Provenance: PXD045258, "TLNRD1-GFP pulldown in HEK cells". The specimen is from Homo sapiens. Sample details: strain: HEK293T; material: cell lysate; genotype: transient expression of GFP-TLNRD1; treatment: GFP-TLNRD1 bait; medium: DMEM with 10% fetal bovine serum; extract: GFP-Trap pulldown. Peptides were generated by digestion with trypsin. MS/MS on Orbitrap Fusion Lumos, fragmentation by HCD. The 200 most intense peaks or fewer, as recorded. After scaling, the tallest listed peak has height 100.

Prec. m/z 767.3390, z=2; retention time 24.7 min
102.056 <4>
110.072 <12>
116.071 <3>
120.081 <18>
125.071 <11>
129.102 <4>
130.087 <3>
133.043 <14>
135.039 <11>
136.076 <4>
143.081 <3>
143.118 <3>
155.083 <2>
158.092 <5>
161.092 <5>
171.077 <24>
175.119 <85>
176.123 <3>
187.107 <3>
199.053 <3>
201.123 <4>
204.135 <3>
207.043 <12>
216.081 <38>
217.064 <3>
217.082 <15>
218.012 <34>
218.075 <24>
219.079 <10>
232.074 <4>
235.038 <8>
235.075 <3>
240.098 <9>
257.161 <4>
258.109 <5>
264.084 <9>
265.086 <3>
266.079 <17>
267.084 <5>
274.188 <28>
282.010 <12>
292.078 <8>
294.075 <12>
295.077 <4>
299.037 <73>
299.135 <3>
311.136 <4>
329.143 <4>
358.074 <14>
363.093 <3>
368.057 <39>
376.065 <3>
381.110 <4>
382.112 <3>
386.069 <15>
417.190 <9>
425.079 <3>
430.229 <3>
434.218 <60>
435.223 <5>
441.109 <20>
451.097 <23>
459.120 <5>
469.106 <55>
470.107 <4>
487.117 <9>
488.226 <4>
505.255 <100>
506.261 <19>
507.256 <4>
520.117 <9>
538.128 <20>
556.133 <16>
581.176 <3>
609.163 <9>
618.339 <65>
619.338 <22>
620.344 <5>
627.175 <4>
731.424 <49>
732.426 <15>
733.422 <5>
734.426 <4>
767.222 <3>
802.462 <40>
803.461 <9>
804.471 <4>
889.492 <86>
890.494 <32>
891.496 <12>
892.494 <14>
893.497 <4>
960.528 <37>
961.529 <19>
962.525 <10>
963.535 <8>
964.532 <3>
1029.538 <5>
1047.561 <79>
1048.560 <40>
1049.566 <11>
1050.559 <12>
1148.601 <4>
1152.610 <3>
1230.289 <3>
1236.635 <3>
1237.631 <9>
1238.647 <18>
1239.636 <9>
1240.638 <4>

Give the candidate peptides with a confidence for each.
C[Trioxidation]M[Oxidation]STSASALLAC[Carbamidomethyl]VR 0.90

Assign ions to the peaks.
133.043 (immonium C(cam)); 158.092 (y1-NH3); 175.119 (y1); 176.123 (y1 isotope); 217.064 (M[Oxidation]S-H2O internal); 232.074 (AC[Carbamidomethyl] internal); 235.038 (b2-CH4SO); 235.075 (M[Oxidation]S internal); 257.161 (y2-NH3); 274.188 (y2); 299.037 (b2); 358.074 (a3); 368.057 (b3-H2O); 386.069 (b3); 417.190 (y3-NH3); 434.218 (y3); 435.223 (y3 isotope); 459.120 (a4); 469.106 (b4-H2O); 470.107 (b4-H2O isotope); 487.117 (b4); 488.226 (y4-NH3); 505.255 (y4); 506.261 (y4 isotope); 556.133 (b5-H2O); 618.339 (y5); 619.338 (y5 isotope); 620.344 (y5 2nd isotope); 627.175 (b6-H2O); 731.424 (y6); 732.426 (y6 isotope); 802.462 (y7); 803.461 (y7 isotope); 804.471 (y7 2nd isotope); 889.492 (y8); 890.494 (y8 isotope); 891.496 (y8 2nd isotope); 892.494 (y8 3rd isotope); 960.528 (y9); 961.529 (y9 isotope); 962.525 (y9 2nd isotope); 963.535 (y9 3rd isotope); 1047.561 (y10); 1048.560 (y10 isotope); 1049.566 (y10 2nd isotope); 1148.601 (y11)

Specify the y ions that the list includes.
y1, y2, y3, y4, y5, y6, y7, y8, y9, y10 and y11.

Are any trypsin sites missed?
The peptide contains none.

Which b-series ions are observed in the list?
b2, b3 and b4.

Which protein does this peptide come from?
Talin rod domain-containing protein 1 (TLNRD1, Q9H1K6), residues 220 to 233.